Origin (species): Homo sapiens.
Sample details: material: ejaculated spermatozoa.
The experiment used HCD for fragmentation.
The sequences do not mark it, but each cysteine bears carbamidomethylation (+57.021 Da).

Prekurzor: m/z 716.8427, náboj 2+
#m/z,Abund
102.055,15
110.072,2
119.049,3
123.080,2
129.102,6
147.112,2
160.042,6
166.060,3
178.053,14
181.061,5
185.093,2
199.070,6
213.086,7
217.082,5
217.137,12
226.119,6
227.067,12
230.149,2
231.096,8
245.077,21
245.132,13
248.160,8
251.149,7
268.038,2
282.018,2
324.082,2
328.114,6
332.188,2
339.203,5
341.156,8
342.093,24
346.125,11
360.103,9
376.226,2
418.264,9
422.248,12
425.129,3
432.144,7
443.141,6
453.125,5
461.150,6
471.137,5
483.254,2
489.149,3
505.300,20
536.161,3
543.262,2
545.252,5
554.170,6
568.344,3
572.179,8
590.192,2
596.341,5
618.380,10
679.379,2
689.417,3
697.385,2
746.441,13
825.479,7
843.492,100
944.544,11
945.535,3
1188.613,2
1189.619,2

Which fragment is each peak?
102.055 [a1], 129.102 [y1-H2O], 147.112 [y1], 213.086 [ET-H2O internal], 217.082 [a2], 226.119 [PGA internal], 227.067 [b2-H2O], 230.149 [y2-H2O], 231.096 [ET internal], 245.077 [b2], 248.160 [y2], 328.114 [DET-H2O internal], 339.203 [PGAL internal], 342.093 [b3-H2O], 346.125 [DET internal], 360.103 [b3], 418.264 [y4], 422.248 [y9^2], 461.150 [a4], 471.137 [b4-H2O], 483.254 [PGALSG internal], 489.149 [b4], 505.300 [y5], 572.179 [b5-H2O], 590.192 [b5], 618.380 [y6], 689.417 [y7], 746.441 [y8], 825.479 [y9-H2O], 843.492 [y9], 944.544 [y10], 1188.613 [y12], 1189.619 [y12 13C]

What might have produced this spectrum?
EDDETPGALSGLTK [secure]

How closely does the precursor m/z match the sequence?
With a calculated m/z of 716.8437, the error comes to -1.4 ppm.